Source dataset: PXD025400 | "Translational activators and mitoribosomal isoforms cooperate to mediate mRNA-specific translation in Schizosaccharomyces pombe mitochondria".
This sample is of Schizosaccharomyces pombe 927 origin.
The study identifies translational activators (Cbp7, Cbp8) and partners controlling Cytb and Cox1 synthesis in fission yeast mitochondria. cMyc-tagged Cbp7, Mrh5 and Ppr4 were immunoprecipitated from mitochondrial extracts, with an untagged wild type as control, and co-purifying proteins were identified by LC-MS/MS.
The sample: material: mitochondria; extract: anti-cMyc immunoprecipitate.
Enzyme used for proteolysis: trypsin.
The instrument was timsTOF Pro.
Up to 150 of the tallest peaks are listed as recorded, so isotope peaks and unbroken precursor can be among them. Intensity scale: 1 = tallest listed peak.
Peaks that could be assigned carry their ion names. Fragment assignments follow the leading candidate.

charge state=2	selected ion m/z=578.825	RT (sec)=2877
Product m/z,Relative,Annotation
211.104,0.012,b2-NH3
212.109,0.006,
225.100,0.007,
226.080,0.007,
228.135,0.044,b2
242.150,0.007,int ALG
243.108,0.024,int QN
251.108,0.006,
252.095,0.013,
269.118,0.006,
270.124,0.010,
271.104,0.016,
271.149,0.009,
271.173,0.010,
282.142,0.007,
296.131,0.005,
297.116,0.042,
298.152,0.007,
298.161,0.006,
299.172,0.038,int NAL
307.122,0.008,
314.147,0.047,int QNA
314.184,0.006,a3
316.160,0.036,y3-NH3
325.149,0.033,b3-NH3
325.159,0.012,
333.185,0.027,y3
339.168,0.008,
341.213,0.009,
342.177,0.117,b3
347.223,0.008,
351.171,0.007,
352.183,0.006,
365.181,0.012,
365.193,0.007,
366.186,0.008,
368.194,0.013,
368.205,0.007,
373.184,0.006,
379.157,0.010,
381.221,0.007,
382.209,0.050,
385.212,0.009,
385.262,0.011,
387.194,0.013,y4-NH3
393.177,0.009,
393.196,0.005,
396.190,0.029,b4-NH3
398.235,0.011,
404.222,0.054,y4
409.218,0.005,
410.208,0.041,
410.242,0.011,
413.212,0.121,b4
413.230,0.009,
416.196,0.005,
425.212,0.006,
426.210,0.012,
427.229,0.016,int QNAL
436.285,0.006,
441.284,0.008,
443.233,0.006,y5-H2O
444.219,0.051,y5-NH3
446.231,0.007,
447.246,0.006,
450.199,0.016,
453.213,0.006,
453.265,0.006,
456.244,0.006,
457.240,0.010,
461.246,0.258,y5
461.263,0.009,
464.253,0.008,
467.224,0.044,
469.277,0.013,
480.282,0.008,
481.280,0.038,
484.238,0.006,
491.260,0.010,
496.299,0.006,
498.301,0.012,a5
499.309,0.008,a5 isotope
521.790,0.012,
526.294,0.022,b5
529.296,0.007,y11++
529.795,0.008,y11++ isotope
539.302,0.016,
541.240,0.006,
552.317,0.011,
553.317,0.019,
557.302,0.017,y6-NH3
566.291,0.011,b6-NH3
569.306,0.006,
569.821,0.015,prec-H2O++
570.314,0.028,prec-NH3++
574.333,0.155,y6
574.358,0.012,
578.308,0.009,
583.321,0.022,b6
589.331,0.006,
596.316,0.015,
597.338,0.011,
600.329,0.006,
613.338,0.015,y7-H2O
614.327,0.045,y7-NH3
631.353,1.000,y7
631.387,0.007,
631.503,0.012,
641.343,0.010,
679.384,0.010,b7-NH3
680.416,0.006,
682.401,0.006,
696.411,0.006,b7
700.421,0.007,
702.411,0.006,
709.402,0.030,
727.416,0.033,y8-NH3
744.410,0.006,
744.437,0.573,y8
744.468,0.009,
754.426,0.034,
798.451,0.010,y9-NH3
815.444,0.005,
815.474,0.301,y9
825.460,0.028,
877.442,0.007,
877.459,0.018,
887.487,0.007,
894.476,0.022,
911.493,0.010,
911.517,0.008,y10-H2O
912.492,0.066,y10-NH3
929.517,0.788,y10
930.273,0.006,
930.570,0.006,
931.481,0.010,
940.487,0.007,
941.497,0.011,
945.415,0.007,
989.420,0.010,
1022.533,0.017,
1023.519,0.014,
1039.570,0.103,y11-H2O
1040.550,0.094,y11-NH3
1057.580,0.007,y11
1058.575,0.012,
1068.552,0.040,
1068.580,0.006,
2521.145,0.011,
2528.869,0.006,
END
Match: VQNALGLGAGTR, probability 99%
Explained intensity: 78%
Bonds covered: 9 of 11
From protein: Uncharacterized J domain-containing protein C63.03 (SPCC63.03, Q9Y7T0)
Residues: 137-148
Species: Schizosaccharomyces pombe
Measured neutral mass: 1155.635 Da
Residues the ladder does not order: G10-R12